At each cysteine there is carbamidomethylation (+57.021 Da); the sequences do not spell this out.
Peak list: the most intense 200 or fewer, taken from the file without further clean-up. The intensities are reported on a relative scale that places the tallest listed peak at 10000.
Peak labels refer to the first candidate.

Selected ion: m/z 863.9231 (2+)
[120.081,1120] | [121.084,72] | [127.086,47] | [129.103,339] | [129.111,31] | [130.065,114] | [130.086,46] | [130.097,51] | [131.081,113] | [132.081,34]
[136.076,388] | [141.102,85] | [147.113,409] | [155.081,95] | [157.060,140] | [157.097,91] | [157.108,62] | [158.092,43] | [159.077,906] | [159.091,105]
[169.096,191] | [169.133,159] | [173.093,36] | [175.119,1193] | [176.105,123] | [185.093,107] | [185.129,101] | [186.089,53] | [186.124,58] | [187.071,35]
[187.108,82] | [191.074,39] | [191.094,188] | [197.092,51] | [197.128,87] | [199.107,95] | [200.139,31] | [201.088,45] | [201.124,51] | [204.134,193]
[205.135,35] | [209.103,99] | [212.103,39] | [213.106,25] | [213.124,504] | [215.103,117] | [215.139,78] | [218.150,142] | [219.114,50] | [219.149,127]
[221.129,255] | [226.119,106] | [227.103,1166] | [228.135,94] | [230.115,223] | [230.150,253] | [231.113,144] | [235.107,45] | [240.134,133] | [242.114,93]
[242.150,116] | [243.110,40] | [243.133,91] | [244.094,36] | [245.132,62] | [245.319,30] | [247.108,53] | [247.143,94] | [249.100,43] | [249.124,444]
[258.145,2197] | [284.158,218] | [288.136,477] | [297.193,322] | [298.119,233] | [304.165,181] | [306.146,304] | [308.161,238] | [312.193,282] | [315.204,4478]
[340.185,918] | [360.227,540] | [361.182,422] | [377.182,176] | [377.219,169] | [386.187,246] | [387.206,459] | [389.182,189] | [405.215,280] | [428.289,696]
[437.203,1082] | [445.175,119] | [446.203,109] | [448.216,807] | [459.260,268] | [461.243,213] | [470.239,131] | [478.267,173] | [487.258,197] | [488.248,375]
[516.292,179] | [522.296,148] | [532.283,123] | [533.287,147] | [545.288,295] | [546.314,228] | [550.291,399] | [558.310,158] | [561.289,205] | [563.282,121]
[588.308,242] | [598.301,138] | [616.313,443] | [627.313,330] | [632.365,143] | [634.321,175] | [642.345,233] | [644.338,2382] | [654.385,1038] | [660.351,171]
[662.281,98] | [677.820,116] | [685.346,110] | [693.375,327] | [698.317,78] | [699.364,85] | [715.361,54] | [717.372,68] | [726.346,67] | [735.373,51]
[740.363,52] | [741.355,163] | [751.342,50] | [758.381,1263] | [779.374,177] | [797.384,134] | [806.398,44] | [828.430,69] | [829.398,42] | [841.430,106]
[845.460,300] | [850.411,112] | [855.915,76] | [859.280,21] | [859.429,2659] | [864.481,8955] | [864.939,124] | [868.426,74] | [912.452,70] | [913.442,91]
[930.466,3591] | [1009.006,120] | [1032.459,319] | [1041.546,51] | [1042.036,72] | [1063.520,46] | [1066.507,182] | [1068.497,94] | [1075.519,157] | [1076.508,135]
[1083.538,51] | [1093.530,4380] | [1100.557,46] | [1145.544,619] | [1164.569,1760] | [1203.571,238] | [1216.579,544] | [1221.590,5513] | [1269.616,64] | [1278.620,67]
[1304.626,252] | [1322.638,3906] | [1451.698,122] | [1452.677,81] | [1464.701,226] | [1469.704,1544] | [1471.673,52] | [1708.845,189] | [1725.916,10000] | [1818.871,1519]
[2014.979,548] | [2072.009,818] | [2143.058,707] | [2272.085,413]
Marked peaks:
y12: 1221.590
y10: 1093.530
y13: 1322.638
y9: 930.466
y8: 859.429
y6: 644.338
b3: 258.145
y11: 1164.569
y14: 1469.704
y7: 758.381
y1: 175.119
Imm-F: 120.081
b2: 159.077
y4: 448.216
int FTG-18: 288.136
b4-18: 387.206
int FT: 249.124
b7-18: 616.313
y3: 361.182
Imm-Y: 136.076
b5-18: 488.248
int GV-28: 129.103
y6-17: 627.313
int FTG: 306.146
b4: 405.215
int FT-28: 221.129
a3: 230.150
y13-18: 1304.626
y12-18: 1203.571
int TGA: 230.115
int VS-18: 169.096
y2: 304.165
b8-18: 779.374
int FTGA: 377.182
b7: 634.321
a4: 377.219
y7-17: 741.355
int PV-28: 169.133
y10-18: 1075.519
int FT-18: 231.113
y10-17: 1076.508
b8: 797.384
b3-18: 240.134
int VF-28: 219.149
y14-18: 1451.698
b6: 563.282
a2: 131.081
b9-18: 850.411
int AT-18: 155.081
int VF: 247.143
int GV: 157.097
y9-17: 913.442
int PV: 197.128
int VS: 187.108
y14-17: 1452.677
b9: 868.426
Imm-F+i: 121.084
y9-18: 912.452
y14-18(2+): 726.346
y1-18: 157.108
int AY: 235.107
y1-17: 158.092
int NP: 212.103
int AT: 173.093
int GE: 187.071
Assignment: TGVFTGAYATNPVSGER (0.99)
Modifications: none
Chemical formula: C75H115N21O26
Calculated monoisotopic mass: 1725.8322 Da
Error: -0.3 ppm
Intensity explained: 47%
Bond coverage: 14 of 16
Protein: Leucine--tRNA ligase (leuS, A0ABY3Z6D1)

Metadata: Source organism: Streptomyces rimosus subsp. rimosus. Recorded for this sample: material: cells. Protease: trypsin. Source instrument: Q Exactive HF. Fragments with a clear isotope pattern were recalculated as singly charged ions.